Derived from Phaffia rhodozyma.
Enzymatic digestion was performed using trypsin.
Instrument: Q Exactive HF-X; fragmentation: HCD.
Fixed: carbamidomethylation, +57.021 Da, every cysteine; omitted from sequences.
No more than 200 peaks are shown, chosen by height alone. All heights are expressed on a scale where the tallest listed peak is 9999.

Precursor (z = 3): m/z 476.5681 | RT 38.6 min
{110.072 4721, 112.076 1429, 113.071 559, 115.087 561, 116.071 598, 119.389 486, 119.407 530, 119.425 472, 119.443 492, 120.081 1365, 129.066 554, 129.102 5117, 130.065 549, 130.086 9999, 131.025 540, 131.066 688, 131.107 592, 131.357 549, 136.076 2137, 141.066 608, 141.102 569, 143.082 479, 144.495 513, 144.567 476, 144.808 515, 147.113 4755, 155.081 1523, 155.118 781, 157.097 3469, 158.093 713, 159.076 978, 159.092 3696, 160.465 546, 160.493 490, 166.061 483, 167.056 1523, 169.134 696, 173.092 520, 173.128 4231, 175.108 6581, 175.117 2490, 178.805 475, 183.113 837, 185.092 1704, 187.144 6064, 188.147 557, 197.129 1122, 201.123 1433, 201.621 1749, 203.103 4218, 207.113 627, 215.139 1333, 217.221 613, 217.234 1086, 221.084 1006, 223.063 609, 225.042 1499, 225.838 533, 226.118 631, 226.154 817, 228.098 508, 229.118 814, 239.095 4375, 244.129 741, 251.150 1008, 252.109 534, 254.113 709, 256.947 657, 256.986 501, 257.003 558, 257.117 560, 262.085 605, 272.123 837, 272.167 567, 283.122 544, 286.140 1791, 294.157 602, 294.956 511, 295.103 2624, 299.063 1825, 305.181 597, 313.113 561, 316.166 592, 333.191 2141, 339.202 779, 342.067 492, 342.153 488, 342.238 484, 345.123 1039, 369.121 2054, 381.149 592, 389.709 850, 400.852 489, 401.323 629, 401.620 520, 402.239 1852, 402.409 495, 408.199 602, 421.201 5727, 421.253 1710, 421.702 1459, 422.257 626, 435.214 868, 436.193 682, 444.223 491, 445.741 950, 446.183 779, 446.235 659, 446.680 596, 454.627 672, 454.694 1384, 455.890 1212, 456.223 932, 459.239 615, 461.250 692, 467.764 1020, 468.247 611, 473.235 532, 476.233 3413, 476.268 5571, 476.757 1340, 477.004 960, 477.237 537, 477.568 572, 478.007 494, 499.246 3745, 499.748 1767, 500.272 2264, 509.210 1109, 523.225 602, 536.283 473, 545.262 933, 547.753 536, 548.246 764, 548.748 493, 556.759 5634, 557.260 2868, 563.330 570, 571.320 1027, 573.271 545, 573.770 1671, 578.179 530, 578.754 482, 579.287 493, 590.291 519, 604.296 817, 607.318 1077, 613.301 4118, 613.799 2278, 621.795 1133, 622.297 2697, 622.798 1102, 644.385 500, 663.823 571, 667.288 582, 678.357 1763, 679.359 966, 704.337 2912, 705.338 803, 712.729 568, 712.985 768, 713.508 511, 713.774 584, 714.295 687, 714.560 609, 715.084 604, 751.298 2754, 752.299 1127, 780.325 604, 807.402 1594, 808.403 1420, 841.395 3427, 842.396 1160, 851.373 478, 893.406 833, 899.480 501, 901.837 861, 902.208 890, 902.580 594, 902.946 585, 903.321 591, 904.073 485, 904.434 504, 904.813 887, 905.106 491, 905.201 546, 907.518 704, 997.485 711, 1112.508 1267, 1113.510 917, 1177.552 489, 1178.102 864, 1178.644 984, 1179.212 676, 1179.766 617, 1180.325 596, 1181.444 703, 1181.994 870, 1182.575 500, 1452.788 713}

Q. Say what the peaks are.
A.
y1 +K	147.113
y2 +W	333.191
y3 +Q	461.250
y4 +E	590.291
y5 +N	704.337
y6 +H	841.395
y6^2+	421.201
y8 +GV	997.485
y8^2+	499.246
y9 +D	1112.508
y9^2+	556.759
y10^2+ +I	613.301
y11^2+ +T	663.823
b2 +TT	203.103
y1-H2O	129.102
y1-NH3	130.086
y2-NH3	316.166
y3-NH3	444.223
y4-NH3	573.271
y9-H2O^2+	547.753
y10-H2O^2+	604.296
b2-H2O	185.092
a2	175.108
internal DGV	272.123
internal IDG	286.140
internal GVH	294.157
internal HNE	381.149
internal GVHN	408.199
internal HNEQ	509.210
immonium H	110.072
immonium W	159.092
y6^2+ isotope	421.702
y8^2+ isotope	499.748
y9^2+ isotope	557.260
y10^2+ isotope	613.799
y5 isotope	705.338
y6 isotope	842.396
y9 isotope	1113.510

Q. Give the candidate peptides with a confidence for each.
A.
1. TTIDGVHNEQWK, probability 0.99

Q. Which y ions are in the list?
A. y1, y2, y3, y4, y5, y6, y8, y9, y10 and y11.

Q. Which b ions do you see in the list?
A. b2.